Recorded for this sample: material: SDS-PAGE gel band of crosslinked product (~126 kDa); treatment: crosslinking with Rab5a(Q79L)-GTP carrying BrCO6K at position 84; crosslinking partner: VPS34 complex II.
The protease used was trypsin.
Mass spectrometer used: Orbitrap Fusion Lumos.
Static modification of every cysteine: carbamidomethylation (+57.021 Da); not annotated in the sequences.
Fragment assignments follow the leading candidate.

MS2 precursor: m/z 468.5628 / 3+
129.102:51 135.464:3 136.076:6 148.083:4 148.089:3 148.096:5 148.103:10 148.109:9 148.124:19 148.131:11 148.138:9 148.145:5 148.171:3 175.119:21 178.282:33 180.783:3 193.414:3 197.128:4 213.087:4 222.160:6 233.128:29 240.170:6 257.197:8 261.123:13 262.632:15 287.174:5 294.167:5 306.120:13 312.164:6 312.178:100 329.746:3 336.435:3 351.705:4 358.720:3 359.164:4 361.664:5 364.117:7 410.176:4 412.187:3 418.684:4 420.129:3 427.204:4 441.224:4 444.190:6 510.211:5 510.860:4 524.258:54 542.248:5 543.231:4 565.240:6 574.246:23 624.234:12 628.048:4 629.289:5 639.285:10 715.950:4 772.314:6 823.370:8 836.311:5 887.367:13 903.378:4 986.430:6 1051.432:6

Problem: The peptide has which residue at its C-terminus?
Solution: The residue is arginine (R).

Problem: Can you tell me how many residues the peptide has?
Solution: Residues: 11.

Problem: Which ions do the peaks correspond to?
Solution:
| m/z | ion |
|---|---|
| 175.119 | y1 |
| 312.178 | y2 |
| 427.204 | y3 |
| 524.258 | y4 |
| 262.632 | y4^2+ |
| 639.285 | y5 |
| 887.367 | y7 |
| 444.190 | y7^2+ |
| 574.246 | y9^2+ |
| 257.197 | b2 |
| 129.102 | b2^2+ |
| 294.167 | y2-H2O |
| 410.176 | y3-NH3 |
| 823.370 | y7-CH4SO |
| 412.187 | y7-CH4SO^2+ |
| 986.430 | y8-CH4SO |
| 542.248 | y9-CH4SO^2+ |
| 565.240 | y9-H2O^2+ |
| 629.289 | y10-H2O^2+ |
| 240.170 | b2-NH3 |
| 213.087 | DP internal |
| 233.128 | PY-CO internal |
| 261.123 | PY internal |
| 364.117 | TM[Oxidation]D internal |
| 624.234 | PYTM[Oxidation]D internal |
| 136.076 | imm Y |

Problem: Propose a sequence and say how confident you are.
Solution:
1. KKPYTM[Oxidation]DPDHR	secure

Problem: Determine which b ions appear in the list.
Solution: b2.

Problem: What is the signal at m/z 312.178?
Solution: What appears at m/z 312.178 is y2, namely the last 2 residues (HR), charge 1+.

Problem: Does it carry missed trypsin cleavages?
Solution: Cleavage did not occur after K1; the total is 1.